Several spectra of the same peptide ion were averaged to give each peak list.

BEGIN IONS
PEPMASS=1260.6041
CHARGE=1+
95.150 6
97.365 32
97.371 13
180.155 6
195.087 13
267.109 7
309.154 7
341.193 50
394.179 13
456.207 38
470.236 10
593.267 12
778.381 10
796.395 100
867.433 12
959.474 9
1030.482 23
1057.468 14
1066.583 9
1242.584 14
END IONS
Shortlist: {"MVYAPTQEHGK": "99%"}
Modifications: none
Monoisotopic mass: 1259.5969 Da
Matched intensity: 73%
Backbone bonds with an ion: 5 of 10
Protein's organism: Escherichia coli
Peaks accounted for: 195.087 int HG, 267.109 int EH, 341.193 y3+, 394.179 b3+, 456.207 int PTQE, 470.236 y4+, 593.267 int PTQEH, 778.381 y7-H2O+, 796.395 y7+, 867.433 y8+, 1057.468 b9+, 1242.584 precursor-H2O+

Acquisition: Organism of origin: Escherichia coli. The peptide ions were fragmented by HCD.